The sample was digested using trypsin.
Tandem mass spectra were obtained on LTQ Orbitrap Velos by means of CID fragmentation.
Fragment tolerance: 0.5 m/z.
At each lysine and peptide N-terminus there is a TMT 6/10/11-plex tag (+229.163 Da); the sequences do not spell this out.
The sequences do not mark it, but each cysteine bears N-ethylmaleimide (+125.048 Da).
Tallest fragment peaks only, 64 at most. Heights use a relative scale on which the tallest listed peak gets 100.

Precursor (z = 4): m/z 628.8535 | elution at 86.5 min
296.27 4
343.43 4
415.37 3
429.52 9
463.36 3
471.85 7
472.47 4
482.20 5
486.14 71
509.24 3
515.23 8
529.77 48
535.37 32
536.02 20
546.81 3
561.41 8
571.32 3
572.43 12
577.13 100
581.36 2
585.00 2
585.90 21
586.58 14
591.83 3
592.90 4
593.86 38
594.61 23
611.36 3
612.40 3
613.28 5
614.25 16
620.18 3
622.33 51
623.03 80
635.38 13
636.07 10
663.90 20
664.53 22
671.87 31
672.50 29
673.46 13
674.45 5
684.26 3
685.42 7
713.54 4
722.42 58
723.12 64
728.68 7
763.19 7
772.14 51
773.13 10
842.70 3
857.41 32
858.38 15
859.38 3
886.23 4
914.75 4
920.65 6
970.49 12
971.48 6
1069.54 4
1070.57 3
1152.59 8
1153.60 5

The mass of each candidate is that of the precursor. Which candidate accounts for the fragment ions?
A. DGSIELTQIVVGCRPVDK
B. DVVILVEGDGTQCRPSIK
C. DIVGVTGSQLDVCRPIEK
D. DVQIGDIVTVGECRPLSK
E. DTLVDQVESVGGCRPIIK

D. b and y ion matches: 6 for A, 9 for B, 5 for C, 20 for D and 4 for E.

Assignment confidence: high
Ions assigned:
y10^2+: 722.42
y11^2+: 772.14
y8^2+: 622.33
y7^2+: 593.86
b8^2+: 535.37
b6: 857.41
y9^2+: 671.87
b9^2+: 585.90
b11^2+: 663.90
b6 M+1: 858.38
b10^2+: 635.38
b3: 572.43
b7: 970.49
b6^2+: 429.52
y11^3+: 515.23
b9-H2O: 1152.59
b4: 685.42
b7 M+1: 971.48
b14^2+: 920.65
b9-H2O M+1: 1153.60
b8: 1069.54
y13^2+: 886.23
y14^2+: 914.75
y5^2+: 415.37
b8 M+1: 1070.57
y2: 463.36